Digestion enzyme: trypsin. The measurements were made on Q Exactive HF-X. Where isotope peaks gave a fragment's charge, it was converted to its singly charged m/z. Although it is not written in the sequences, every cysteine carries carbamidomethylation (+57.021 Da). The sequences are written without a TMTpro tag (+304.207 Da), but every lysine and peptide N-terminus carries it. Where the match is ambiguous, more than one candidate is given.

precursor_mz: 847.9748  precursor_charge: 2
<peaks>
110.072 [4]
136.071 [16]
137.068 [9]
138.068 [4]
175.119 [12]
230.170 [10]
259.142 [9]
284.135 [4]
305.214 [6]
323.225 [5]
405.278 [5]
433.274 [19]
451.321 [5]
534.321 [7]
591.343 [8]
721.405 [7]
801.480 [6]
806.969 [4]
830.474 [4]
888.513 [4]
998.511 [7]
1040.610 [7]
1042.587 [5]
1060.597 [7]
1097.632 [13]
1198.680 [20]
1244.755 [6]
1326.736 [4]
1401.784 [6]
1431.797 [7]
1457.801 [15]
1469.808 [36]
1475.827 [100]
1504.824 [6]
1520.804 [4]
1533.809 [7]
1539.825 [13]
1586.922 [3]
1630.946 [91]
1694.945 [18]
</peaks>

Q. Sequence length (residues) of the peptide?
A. Length: 13 residues.

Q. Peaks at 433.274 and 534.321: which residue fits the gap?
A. The residue mass of threonine (T) is 101.048, which matches the gap of 101.047.

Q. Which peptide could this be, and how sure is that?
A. QTGPISATLVM[+15.9949]TR (0.99)

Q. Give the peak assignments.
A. 175.119 -> y1 | 259.142 -> y2-17 | 305.214 -> intact tag | 405.278 -> a1 | 433.274 -> b1 | 534.321 -> b2 | 591.343 -> b3 | 801.480 -> b5 | 830.474 -> y8-64 | 888.513 -> b6 | 1040.610 -> y10-64 | 1042.587 -> b8-18 | 1060.597 -> b8 | 1097.632 -> y11-64 | 1198.680 -> y12-64 | 1401.784 -> b11-18 | 1694.945 -> precursor

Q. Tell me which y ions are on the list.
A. y1.

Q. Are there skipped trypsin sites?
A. None present.

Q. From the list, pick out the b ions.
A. b1, b2, b3, b5, b6 and b8.

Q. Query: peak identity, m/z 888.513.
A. The ion b6 accounts for m/z 888.513: the first 6 residues (QTGPIS), charge 1+.